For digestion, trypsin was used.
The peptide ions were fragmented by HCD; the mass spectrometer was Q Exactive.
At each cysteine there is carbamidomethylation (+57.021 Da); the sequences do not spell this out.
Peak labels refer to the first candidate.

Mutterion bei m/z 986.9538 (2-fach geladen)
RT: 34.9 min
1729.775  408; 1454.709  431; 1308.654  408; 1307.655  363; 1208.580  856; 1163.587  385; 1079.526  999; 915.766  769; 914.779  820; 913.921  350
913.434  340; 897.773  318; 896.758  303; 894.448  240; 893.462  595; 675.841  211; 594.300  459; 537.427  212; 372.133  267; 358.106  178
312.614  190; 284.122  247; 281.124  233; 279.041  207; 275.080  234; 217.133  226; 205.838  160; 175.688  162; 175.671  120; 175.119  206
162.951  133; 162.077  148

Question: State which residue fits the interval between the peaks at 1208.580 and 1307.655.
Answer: Observed 99.075, residue mass 99.068, matched to valine (V).

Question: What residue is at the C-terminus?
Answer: Arginine, i.e. R.

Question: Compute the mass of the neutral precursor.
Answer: 1971.893 Da = 2 × (m/z − 1.00728).

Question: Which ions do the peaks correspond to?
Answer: y1 at 175.119, a2 at 217.133, internal-GGC at 275.080, internal-PGGC at 372.133, y5 at 594.300, y7 at 893.462, y16 2+ at 913.434, y9 at 1079.526, y10 at 1208.580, y11 at 1307.655, y11 M+1 at 1308.654, y12 at 1454.709

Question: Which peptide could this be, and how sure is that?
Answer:
1. FPGGCFVEGEWLSNAFR - very high

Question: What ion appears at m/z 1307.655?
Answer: The signal at m/z 1307.655 corresponds to y11, namely the last 11 residues (VEGEWLSNAFR), charge 1+.

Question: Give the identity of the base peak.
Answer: The ion observed at m/z 1079.526 is y9. It represents the last 9 residues (GEWLSNAFR), charge 1+.

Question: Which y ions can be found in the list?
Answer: y1, y5, y7, y9, y10, y11, y12 and y16.

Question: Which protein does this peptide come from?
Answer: Alpha-L-arabinofuranosidase 1 (ASD1, Q9SG80, Arabidopsis thaliana), residues 265 to 281; it is shared, with other genes numbering 2.